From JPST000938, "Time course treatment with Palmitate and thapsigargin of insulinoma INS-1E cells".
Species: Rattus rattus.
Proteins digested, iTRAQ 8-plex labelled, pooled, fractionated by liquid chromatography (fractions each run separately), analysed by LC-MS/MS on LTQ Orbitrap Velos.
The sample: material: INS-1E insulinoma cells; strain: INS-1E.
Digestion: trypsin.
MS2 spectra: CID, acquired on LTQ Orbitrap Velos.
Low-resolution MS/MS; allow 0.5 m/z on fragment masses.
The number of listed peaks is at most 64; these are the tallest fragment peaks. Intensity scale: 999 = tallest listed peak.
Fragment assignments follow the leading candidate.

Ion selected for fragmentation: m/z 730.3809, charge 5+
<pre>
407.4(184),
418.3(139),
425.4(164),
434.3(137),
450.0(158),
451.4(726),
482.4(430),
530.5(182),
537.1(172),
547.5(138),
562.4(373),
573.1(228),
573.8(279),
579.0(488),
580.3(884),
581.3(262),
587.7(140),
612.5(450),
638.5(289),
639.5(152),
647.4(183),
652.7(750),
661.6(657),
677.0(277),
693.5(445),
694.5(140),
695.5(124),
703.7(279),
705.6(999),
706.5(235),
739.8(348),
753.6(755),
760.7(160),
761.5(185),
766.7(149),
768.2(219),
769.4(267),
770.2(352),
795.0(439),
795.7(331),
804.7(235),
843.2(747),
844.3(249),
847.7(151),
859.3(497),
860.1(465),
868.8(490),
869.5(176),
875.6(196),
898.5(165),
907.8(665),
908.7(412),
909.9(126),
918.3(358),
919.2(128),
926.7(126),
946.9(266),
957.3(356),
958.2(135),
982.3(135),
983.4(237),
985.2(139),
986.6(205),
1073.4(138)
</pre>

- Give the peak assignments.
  [(451.4, "y_1"), (580.3, "y_2"), (693.5, "y_3"), (425.4, "y_4++"), (677.0, "y_8++"), (705.6, "y_9++"), (907.8, "y_12++"), (957.3, "y_13++"), (859.3, "y_19+++"), (434.3, "b_1"), (547.5, "b_2"), (407.4, "b_4++"), (926.7, "b_5"), (1073.4, "b_6"), (661.6, "b_8++"), (753.6, "b_10++"), (868.8, "b_12++"), (918.3, "b_13++"), (581.3, "y_2 iso1"), (694.5, "y_3 iso1")]

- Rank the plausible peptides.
  1) [iTRAQ8plex]-ELHEIFTFLATEVEM[Oxidation]QGEM[Oxidation]INRIEK[iTRAQ8plex] (firm)

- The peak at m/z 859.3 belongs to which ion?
  That peak, m/z 859.3, is y_19+++: the last 19 residues (TFLATEVEMQGEMINRIEK), charge 3+.